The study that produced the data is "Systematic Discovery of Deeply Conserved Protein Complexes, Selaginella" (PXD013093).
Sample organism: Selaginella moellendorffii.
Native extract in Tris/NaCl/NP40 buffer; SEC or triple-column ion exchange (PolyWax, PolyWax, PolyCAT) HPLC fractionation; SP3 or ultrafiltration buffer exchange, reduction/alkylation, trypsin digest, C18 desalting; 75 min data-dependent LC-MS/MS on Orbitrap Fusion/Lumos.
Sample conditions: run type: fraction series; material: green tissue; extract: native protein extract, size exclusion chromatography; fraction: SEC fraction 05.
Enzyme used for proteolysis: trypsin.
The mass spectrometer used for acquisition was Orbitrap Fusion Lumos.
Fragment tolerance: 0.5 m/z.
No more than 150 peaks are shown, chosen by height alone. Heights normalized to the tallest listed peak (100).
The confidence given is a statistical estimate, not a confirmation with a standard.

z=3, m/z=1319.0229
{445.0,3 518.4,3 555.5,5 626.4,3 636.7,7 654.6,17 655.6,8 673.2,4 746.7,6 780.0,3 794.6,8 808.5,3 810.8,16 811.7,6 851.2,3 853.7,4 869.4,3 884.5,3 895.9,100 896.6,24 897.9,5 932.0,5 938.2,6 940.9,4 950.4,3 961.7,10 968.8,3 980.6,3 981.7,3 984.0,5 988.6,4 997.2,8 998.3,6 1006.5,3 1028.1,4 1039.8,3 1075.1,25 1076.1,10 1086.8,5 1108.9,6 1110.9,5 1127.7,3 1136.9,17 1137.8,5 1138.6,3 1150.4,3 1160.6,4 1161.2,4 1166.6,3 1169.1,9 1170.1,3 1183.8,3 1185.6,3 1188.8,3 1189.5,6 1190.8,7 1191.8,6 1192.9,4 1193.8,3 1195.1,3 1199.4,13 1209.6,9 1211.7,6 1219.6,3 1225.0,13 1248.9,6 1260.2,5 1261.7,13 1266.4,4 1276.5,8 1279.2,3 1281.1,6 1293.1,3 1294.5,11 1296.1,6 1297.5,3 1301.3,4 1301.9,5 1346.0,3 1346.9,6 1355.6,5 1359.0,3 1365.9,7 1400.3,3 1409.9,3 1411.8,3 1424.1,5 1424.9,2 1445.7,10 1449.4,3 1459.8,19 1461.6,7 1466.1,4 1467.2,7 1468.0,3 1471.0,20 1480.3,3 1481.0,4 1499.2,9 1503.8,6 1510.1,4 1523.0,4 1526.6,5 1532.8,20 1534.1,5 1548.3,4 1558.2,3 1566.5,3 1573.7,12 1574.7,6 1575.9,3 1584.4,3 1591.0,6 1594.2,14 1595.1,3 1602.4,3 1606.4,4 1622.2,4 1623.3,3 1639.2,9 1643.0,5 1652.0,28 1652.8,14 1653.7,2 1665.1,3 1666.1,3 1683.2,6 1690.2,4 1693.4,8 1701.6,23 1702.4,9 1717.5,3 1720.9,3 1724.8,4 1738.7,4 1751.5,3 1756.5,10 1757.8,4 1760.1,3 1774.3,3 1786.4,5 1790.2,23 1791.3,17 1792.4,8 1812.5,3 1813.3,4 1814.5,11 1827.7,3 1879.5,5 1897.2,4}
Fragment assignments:
mz,ion
654.6,y6
810.8,y8
1790.2,y16
895.9,y16²⁺
961.7,b10
1573.7,b29²⁺
1756.5,b33²⁺
655.6,y6 13C
811.7,y8 13C
1791.3,y16 13C
Possible sequences:
1. DGVIVAPPLVTETTQVEEDTAPPEDLELWGVPLLPSK	0.90
Intensity explained: 21% | Backbone bonds with an ion: 5 of 36 | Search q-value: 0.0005 | Precursor neutral mass: 3954.047 Da | Order not shown by the fragments: D1-V10, T11-A21, P22-W29, G30-V31, P32-L33, L34-K37